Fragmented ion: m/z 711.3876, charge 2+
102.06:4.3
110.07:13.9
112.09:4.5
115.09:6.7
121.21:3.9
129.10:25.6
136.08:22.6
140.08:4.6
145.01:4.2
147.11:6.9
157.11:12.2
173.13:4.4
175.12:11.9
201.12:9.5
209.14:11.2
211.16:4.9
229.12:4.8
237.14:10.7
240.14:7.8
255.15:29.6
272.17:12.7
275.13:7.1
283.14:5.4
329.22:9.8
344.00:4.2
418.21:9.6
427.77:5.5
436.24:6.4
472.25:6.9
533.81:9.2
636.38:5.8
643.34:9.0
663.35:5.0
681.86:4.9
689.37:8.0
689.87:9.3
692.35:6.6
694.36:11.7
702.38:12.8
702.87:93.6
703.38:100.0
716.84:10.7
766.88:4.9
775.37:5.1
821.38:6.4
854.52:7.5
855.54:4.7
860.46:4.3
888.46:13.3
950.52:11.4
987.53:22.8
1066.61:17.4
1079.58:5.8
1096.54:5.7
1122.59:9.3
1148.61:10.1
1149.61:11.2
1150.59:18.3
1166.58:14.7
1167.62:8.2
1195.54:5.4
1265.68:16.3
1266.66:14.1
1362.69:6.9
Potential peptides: {"RVSEMATLVYPR": 0.99}
Theoretical neutral mass: 1420.7497 Da | Precursor error: +7.7 ppm
Ions assigned:
102.06:4.3 = imm. E
110.07:13.9 = none
112.09:4.5 = imm. R-NH3
115.09:6.7 = none
121.21:3.9 = none
129.10:25.6 = none
136.08:22.6 = imm. Y
140.08:4.6 = none
145.01:4.2 = none
147.11:6.9 = none
157.11:12.2 = y1-H2O
173.13:4.4 = none
175.12:11.9 = y1
201.12:9.5 = none
209.14:11.2 = none
211.16:4.9 = none
229.12:4.8 = none
237.14:10.7 = none
240.14:7.8 = none
255.15:29.6 = y2-NH3
272.17:12.7 = y2
275.13:7.1 = none
283.14:5.4 = none
329.22:9.8 = none
344.00:4.2 = none
418.21:9.6 = y3-NH3
427.77:5.5 = none
436.24:6.4 = none
472.25:6.9 = b4
533.81:9.2 = none
636.38:5.8 = none
643.34:9.0 = none
663.35:5.0 = none
681.86:4.9 = none
689.37:8.0 = none
689.87:9.3 = none
692.35:6.6 = none
694.36:11.7 = none
702.38:12.8 = prec-H2O²⁺
702.87:93.6 = prec-NH3²⁺
703.38:100.0 = prec-NH3²⁺ 13C
716.84:10.7 = none
766.88:4.9 = none
775.37:5.1 = b7
821.38:6.4 = none
854.52:7.5 = none
855.54:4.7 = none
860.46:4.3 = a8
888.46:13.3 = b8
950.52:11.4 = y8
987.53:22.8 = b9
1066.61:17.4 = none
1079.58:5.8 = y9
1096.54:5.7 = none
1122.59:9.3 = none
1148.61:10.1 = none
1149.61:11.2 = none
1150.59:18.3 = b10
1166.58:14.7 = y10
1167.62:8.2 = none
1195.54:5.4 = none
1265.68:16.3 = y11
1266.66:14.1 = none
1362.69:6.9 = none

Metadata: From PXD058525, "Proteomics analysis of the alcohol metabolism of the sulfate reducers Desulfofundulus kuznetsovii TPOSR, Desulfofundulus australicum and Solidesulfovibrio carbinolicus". The sample: material: cells; genotype: wild type; treatment: electron donor: ethanol; dose: 20 mM; medium: sulfate basal medium with cobalt and vitamin B12; time: mid-exponential phase. Digestion of the proteins employed trypsin. Acquisition: HCD on Orbitrap Exploris 480.